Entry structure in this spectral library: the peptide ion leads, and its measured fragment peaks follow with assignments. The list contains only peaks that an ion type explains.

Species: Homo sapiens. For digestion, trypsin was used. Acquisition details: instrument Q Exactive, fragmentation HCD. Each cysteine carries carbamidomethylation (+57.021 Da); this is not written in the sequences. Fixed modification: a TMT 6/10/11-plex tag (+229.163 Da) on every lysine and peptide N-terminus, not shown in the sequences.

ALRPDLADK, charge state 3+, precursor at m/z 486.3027
moz: 230.170 ab: 92 annotation: whole tag,
moz: 273.212 ab: 11 annotation: a_1,
moz: 285.700 ab: 16 annotation: b_3(2+),
moz: 301.207 ab: 27 annotation: b_1,
moz: 376.276 ab: 71 annotation: y_1,
moz: 391.739 ab: 100 annotation: b_5(2+),
moz: 414.292 ab: 17 annotation: b_2,
moz: 491.303 ab: 26 annotation: y_2,
moz: 541.314 ab: 23 annotation: b_8(2+),
moz: 553.366 ab: 50 annotation: b_3-NH3,
moz: 562.340 ab: 35 annotation: y_3,
moz: 675.424 ab: 36 annotation: y_4,
moz: 765.445 ab: 35 annotation: b_5-NH3,
moz: 887.503 ab: 11 annotation: y_6
Estimated probability: 99%

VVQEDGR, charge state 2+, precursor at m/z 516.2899
moz: 158.093 ab: 17 annotation: y_1-NH3,
moz: 175.119 ab: 19 annotation: y_1,
moz: 215.114 ab: 11 annotation: y_2-NH3,
moz: 228.134 ab: 4 annotation: int(VQ),
moz: 230.170 ab: 52 annotation: whole tag,
moz: 232.141 ab: 100 annotation: y_2,
moz: 301.244 ab: 18 annotation: a_1,
moz: 329.239 ab: 32 annotation: b_1,
moz: 330.141 ab: 2 annotation: y_3-NH3,
moz: 347.168 ab: 9 annotation: y_3,
moz: 400.311 ab: 2 annotation: a_2,
moz: 428.307 ab: 21 annotation: b_2,
moz: 476.209 ab: 2 annotation: y_4,
moz: 528.371 ab: 1 annotation: a_3,
moz: 556.367 ab: 14 annotation: b_3,
moz: 587.243 ab: 2 annotation: y_5-NH3,
moz: 604.270 ab: 3 annotation: y_5,
moz: 657.413 ab: 4 annotation: a_4,
moz: 685.408 ab: 7 annotation: b_4,
moz: 703.338 ab: 11 annotation: y_6,
moz: 783.412 ab: 1 annotation: b_5-NH3,
moz: 800.435 ab: 32 annotation: b_5
Estimated probability: 99%

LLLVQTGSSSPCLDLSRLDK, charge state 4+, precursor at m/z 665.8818
moz: 159.077 ab: 4 annotation: int(TG),
moz: 167.082 ab: 4 annotation: int(SP-H2O),
moz: 185.092 ab: 4 annotation: int(SP),
moz: 228.135 ab: 3 annotation: int(VQ),
moz: 230.096 ab: 4 annotation: int(PC-CO),
moz: 230.171 ab: 42 annotation: whole tag,
moz: 258.091 ab: 7 annotation: int(PC),
moz: 315.260 ab: 6 annotation: a_1,
moz: 343.255 ab: 23 annotation: b_1,
moz: 359.213 ab: 10 annotation: y_7(3+),
moz: 376.276 ab: 29 annotation: y_1,
moz: 428.344 ab: 3 annotation: a_2,
moz: 456.339 ab: 53 annotation: b_2,
moz: 472.298 ab: 14 annotation: y_6-NH3(2+),
moz: 480.806 ab: 20 annotation: y_6(2+),
moz: 482.605 ab: 4 annotation: y_10(3+),
moz: 486.202 ab: 5 annotation: int(PCLD),
moz: 491.302 ab: 4 annotation: y_2,
moz: 538.320 ab: 7 annotation: y_7(2+),
moz: 541.429 ab: 7 annotation: a_3,
moz: 569.424 ab: 100 annotation: b_3,
moz: 594.863 ab: 8 annotation: y_8(2+),
moz: 604.389 ab: 6 annotation: y_3,
moz: 640.498 ab: 4 annotation: a_4,
moz: 668.492 ab: 49 annotation: b_4,
moz: 674.878 ab: 12 annotation: y_9(2+),
moz: 723.404 ab: 31 annotation: y_10(2+),
moz: 766.920 ab: 7 annotation: y_11(2+),
moz: 796.552 ab: 13 annotation: b_5,
moz: 810.437 ab: 9 annotation: y_12(2+),
moz: 853.953 ab: 5 annotation: y_13(2+),
moz: 882.463 ab: 12 annotation: y_14(2+),
moz: 932.988 ab: 7 annotation: y_15(2+)
Estimated probability: 99%

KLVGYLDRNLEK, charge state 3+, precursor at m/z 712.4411
moz: 136.075 ab: 15 annotation: immonium Y,
moz: 230.170 ab: 100 annotation: whole tag,
moz: 350.758 ab: 7 annotation: b_2(2+),
moz: 376.275 ab: 39 annotation: y_1,
moz: 400.293 ab: 7 annotation: b_3(2+),
moz: 428.804 ab: 10 annotation: b_4(2+),
moz: 436.263 ab: 10 annotation: y_5-NH3(2+),
moz: 444.776 ab: 48 annotation: y_5(2+),
moz: 505.319 ab: 11 annotation: y_2,
moz: 510.336 ab: 7 annotation: b_5(2+),
moz: 587.427 ab: 16 annotation: b_1,
moz: 618.401 ab: 7 annotation: y_3,
moz: 624.389 ab: 15 annotation: b_7(2+),
moz: 668.873 ab: 4 annotation: y_9(2+),
moz: 700.513 ab: 10 annotation: b_2,
moz: 702.442 ab: 8 annotation: b_8(2+),
moz: 706.436 ab: 7 annotation: prec-H2O(3+),
moz: 706.768 ab: 36 annotation: prec-NH3(3+),
moz: 718.409 ab: 8 annotation: y_10(2+),
moz: 732.446 ab: 13 annotation: y_4,
moz: 750.948 ab: 8 annotation: b_9-NH3(2+),
moz: 774.949 ab: 7 annotation: y_11(2+),
moz: 775.451 ab: 8 annotation: y_11(2+) iso1,
moz: 799.579 ab: 11 annotation: b_3,
moz: 856.603 ab: 7 annotation: b_4,
moz: 880.520 ab: 7 annotation: b_11(2+),
moz: 888.548 ab: 12 annotation: y_5,
moz: 1019.668 ab: 4 annotation: b_5,
moz: 1247.771 ab: 15 annotation: b_7,
moz: 1336.740 ab: 7 annotation: y_9
Estimated probability: 99%